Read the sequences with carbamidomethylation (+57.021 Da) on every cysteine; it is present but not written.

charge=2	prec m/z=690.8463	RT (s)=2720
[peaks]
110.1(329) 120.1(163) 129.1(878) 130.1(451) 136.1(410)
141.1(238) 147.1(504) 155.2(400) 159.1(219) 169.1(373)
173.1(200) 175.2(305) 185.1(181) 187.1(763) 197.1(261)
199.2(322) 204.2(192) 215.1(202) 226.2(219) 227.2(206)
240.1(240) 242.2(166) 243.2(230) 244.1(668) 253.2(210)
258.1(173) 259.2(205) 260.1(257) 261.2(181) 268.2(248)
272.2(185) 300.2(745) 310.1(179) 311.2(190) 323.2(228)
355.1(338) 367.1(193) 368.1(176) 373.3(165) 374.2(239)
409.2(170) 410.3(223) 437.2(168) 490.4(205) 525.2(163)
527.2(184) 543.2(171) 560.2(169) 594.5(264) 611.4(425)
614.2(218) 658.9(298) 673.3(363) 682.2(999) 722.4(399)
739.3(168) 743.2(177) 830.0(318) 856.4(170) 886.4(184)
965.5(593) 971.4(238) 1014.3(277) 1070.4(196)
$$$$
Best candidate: (+26)-KGVVDLESCGYK
How sure: 0.60
Other contenders: none in contention
Marked peaks: y1-H2O at 129.1, imm Y at 136.1, y1 at 147.1, b1 at 155.2, y2 at 310.1, b3 at 311.2, y3 at 367.1, b4 at 410.3, b5 at 525.2, y4 at 527.2, y5 at 614.2, precursor-H2O++ at 682.2, y6 at 743.2, y7 at 856.4, y8 at 971.4, y9 at 1070.4

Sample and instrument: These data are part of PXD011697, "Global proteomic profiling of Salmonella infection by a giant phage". Organism of origin: Salmonella phage SPN3US. Conditions of this sample: material: cells; medium: M9CA medium with glucose. Proteolysis: trypsin. The instrument was Orbitrap Fusion Lumos. Low-resolution MS/MS; allow 0.5 m/z on fragment masses.